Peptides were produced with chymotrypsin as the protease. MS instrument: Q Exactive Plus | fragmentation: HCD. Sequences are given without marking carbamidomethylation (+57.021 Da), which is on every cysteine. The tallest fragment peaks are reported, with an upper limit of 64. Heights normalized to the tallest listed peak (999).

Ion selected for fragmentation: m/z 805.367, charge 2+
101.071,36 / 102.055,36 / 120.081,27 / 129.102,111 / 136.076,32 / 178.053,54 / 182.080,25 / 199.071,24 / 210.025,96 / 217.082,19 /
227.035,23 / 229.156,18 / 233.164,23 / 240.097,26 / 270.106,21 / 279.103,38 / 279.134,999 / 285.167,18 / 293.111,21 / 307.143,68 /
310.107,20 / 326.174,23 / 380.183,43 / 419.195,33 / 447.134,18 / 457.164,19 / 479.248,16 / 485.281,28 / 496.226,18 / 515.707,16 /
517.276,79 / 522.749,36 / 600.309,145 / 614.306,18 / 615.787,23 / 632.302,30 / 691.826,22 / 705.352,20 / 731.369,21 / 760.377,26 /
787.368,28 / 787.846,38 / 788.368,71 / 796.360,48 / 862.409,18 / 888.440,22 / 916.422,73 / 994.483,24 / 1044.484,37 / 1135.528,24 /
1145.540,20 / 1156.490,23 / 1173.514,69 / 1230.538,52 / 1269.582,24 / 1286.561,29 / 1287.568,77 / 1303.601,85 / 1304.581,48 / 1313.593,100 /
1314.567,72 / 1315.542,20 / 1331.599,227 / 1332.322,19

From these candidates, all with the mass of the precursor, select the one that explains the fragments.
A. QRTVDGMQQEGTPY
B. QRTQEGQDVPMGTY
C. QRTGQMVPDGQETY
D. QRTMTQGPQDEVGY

Option A: QRTVDGMQQEGTPY. Per candidate, the matched b and y ions number 14 for A, 2 for B, 2 for C and 2 for D.

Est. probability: 0.99
What each peak is:
mz,ion
279.134,y2
1331.599,b12
600.309,b5
1313.593,b12-18
1303.601,a12
916.422,b8
1314.567,b12-17
788.368,b7
1173.514,b10
1230.538,b11
796.360,parent-18^2
380.183,y3
1044.484,b9
102.055,imm(E)
101.071,a1
522.749,b9^2
419.195,y4-18
136.076,imm(Y)
485.281,b4
760.377,a7
182.080,y1
615.787,b11^2
1156.490,b10-17
1145.540,a10
285.167,b2